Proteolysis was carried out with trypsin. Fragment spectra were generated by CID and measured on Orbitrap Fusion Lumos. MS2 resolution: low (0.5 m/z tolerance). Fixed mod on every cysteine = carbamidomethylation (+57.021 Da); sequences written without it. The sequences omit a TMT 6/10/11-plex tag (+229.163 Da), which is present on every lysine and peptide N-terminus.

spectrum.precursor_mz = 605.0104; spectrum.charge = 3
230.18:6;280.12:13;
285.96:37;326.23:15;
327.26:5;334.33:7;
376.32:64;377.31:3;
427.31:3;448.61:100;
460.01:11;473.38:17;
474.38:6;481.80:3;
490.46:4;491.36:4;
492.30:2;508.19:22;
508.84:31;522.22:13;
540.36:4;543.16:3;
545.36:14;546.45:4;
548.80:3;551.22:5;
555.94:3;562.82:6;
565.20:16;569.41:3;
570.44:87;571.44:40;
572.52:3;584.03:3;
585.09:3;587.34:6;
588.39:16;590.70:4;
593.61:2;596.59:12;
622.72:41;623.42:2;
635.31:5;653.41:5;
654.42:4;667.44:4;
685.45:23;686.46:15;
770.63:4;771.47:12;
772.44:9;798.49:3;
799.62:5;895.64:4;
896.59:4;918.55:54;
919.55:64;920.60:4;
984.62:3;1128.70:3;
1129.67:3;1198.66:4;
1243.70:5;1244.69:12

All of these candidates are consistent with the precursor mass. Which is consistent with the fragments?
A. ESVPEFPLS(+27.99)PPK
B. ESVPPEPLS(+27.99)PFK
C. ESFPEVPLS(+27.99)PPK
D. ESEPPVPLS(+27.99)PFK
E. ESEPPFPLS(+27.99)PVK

A fits best.

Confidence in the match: 90%
What each peak is: {"285.96": "y3^2", "376.32": "y1", "377.31": "y1 isotope", "448.61": "y6^2", "460.01": "b6^2", "473.38": "y2", "474.38": "y2 isotope", "508.19": "b7^2", "522.22": "y7^2", "545.36": "b3", "546.45": "b3 isotope", "555.94": "b8-H2O^2", "565.20": "b8^2", "570.44": "y3", "571.44": "y3 isotope", "622.72": "b9^2", "667.44": "y4-H2O", "685.45": "y4", "771.47": "b5", "798.49": "y5", "895.64": "y6", "918.55": "b6", "1128.70": "b8", "1243.70": "b9"}